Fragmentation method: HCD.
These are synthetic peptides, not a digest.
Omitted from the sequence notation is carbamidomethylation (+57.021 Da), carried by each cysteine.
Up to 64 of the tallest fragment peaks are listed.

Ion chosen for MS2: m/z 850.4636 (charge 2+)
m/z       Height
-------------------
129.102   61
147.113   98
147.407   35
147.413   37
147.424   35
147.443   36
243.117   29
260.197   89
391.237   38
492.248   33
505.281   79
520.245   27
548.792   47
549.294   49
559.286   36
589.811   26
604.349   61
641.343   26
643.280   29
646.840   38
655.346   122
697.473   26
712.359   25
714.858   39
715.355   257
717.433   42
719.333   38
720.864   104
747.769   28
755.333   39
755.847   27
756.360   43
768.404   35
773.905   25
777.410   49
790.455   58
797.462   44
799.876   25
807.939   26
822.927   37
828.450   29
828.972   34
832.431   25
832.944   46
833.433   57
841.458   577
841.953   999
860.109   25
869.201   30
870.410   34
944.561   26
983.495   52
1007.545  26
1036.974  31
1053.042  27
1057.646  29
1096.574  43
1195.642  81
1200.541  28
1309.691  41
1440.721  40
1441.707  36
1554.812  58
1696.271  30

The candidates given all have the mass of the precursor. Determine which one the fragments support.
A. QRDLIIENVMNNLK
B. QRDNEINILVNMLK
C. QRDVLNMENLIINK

B
Matched b and y ions per candidate: 6 for A, 21 for B and 2 for C.

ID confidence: almost certain
Peak identities:
147.113: y1 +K
260.197: y2 +L
391.237: y3 +M
505.281: y4 +N
604.349: y5 +V
717.433: y6 +L
944.561: y8 +NI
1057.646: y9 +I
643.280: b5
756.360: b6 +I
870.410: b7 +N
983.495: b8 +I
492.248: b8^2
1096.574: b9 +L
548.792: b9^2
1195.642: b10 +V
1309.691: b11 +N
655.346: b11^2
1440.721: b12 +M
720.864: b12^2
777.410: b13^2 +L
129.102: y1-H2O
589.811: b10-NH3^2
646.840: b11-NH3^2
712.359: b12-NH3^2
768.404: b13-H2O^2
841.458: parent-H2O^2
841.953: parent-NH3^2
549.294: b9^2 iso1